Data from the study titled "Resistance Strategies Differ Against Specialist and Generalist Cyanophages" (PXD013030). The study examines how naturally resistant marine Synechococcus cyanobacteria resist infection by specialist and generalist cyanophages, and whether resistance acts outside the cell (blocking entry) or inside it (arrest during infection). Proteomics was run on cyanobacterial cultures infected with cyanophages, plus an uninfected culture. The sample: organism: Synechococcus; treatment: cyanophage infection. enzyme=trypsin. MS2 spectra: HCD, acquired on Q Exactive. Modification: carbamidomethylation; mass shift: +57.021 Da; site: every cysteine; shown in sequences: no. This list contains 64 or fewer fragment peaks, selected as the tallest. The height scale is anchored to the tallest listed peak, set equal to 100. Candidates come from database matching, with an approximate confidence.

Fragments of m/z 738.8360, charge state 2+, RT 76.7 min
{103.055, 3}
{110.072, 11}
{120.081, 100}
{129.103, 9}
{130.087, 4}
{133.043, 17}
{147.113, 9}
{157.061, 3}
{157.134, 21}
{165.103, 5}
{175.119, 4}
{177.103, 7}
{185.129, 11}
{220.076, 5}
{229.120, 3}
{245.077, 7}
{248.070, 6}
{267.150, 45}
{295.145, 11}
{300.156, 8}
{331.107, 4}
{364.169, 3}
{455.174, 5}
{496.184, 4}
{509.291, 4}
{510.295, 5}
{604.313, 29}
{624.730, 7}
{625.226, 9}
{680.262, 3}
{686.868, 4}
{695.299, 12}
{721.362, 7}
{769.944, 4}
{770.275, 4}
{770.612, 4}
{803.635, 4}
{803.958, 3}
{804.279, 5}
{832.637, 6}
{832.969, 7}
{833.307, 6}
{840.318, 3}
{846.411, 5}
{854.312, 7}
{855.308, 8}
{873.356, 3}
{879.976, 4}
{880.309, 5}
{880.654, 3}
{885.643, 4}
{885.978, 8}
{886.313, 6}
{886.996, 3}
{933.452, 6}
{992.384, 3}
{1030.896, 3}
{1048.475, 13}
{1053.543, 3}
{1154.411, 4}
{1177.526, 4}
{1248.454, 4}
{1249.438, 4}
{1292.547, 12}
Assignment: ALDEN(deam)SNQPSCLK - 0.99
Explained intensity: 28% | Precursor neutral mass: 1475.657 Da | Order taken from the database: A1-L2, N7-Q8, P9-L12
Marked peaks:
y1-H2O: 129.103
y1-NH3: 130.087
immonium C(cam): 133.043
y1: 147.113
a2: 157.134
b2: 185.129
b3: 300.156
y5: 604.313
y7: 846.411
b8: 873.356
y8: 933.452
y9: 1048.475
y10: 1177.526
y11: 1292.547